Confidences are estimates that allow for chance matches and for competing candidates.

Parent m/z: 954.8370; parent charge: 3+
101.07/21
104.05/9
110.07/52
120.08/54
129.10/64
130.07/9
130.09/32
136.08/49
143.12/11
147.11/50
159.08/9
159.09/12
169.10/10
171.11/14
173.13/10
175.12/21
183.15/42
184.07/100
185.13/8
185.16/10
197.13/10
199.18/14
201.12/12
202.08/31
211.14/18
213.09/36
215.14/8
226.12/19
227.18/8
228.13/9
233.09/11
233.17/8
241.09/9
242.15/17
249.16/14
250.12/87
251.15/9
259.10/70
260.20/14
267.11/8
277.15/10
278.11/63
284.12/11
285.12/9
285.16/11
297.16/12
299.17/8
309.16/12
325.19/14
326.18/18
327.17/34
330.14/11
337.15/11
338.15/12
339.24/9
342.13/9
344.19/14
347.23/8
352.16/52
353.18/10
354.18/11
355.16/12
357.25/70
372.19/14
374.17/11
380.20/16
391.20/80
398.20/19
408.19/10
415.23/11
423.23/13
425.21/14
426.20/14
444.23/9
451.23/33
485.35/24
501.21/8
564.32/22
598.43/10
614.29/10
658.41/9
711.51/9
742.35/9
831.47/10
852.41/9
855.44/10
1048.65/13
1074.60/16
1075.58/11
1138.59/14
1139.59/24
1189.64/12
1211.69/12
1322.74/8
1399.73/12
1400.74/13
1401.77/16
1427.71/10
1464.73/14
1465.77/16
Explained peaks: y1 = 147.11; y2 = 260.20; y3 = 357.25; y4 = 485.35; y5 = 598.43; y6 = 711.51; y9 = 1048.65; b2 = 278.11; b3 = 391.20; y1-H2O = 129.10; y1-NH3 = 130.09; y3-H2O = 339.24; y11-NH3 = 1322.74; b3-NH3 = 374.17; a2 = 250.12; internal AEH = 338.15; internal EHI = 380.20; internal AEHI = 451.23; internal YAEH = 501.21; Imm-Q = 101.07; Imm-H = 110.07; Imm-F = 120.08; Imm-Y = 136.08
Top candidate: NYLLNKDEFDSAIQYAEHILKPIK
Match confidence: good, 90%
Modified residues: none
Calculated monoisotopic mass: 2861.4963 Da
Precursor mass error: -2.5 ppm
Matched intensity: 40%
Bond coverage: 9 of 23
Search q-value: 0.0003
Measured neutral mass: 2861.489 Da

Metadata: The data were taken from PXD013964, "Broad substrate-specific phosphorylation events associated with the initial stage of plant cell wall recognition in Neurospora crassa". Material from Neurospora crassa was analysed. Sample details: strain: FGSC 2489; genotype: wild type; medium: Vogel's salts, pre-grown on 2% sucrose; treatment: D-xylose; dose: 2 mM; time: 2 minute. Enzymatic digestion was performed using trypsin. Which instrument? Q Exactive.